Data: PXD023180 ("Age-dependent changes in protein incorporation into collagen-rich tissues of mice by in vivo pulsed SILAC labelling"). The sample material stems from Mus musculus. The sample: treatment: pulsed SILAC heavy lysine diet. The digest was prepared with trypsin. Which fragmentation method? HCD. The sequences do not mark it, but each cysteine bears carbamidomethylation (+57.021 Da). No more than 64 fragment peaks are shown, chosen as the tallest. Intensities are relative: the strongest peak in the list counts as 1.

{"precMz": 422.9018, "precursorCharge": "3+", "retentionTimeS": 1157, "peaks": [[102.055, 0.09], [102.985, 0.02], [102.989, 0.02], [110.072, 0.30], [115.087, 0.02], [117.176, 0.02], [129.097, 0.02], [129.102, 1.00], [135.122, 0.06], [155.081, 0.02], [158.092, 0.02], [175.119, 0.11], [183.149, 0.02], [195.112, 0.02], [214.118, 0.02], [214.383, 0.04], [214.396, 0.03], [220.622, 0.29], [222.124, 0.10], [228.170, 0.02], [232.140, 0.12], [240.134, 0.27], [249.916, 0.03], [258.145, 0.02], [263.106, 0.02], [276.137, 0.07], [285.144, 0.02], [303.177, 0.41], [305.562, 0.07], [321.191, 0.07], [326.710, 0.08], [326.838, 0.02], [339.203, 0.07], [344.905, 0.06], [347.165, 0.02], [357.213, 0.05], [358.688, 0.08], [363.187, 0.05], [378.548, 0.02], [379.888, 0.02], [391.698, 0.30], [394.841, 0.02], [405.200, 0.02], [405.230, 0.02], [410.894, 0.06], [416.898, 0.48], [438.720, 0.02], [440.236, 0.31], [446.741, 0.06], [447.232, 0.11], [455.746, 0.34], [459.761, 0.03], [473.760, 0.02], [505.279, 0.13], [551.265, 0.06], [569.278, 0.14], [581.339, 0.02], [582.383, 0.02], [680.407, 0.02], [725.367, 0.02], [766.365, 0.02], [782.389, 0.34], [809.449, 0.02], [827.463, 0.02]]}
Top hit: EKVKGGVEHAGR
Confidence: near certain
Not ruled out: none close
Mods: none; Calculated mass: 1265.6840 Da; Error: -0.4 ppm; Matched intensity: 68%; Backbone bonds with an ion: 10 of 11; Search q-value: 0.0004; Source protein: Matrix extracellular phosphoglycoprotein (Mepe, Q8K4L6); Protein positions: 315-326; Precursor neutral mass: 1265.684 Da; Stretches of unproven order: G6-V7
Peak identities:
- 102.06: a1
- 110.07: Imm-H
- 158.09: y1-NH3
- 175.12: y1
- 214.12: int(GGV)
- 220.62: y4^2
- 228.17: int(KV)
- 232.14: y2
- 240.13: b2-H2O
- 258.15: b2
- 276.14: y5-H2O^2
- 285.14: y5^2
- 303.18: y3
- 339.20: b3-H2O
- 357.21: b3
- 363.19: y7^2
- 379.89: y11^3
- 391.70: y8^2
- 405.23: b8-H2O^2
- 416.90: parent-H2O^3
- 440.24: y4
- 446.74: y9-H2O^2
- 447.23: y9-NH3^2
- 455.75: y9^2
- 473.76: b9-H2O^2
- 505.28: y10^2
- 551.27: y5-H2O
- 569.28: y5
- 581.34: b6-H2O
- 680.41: b7-H2O
- 725.37: y7
- 782.39: y8
- 809.45: b8-H2O
- 827.46: b8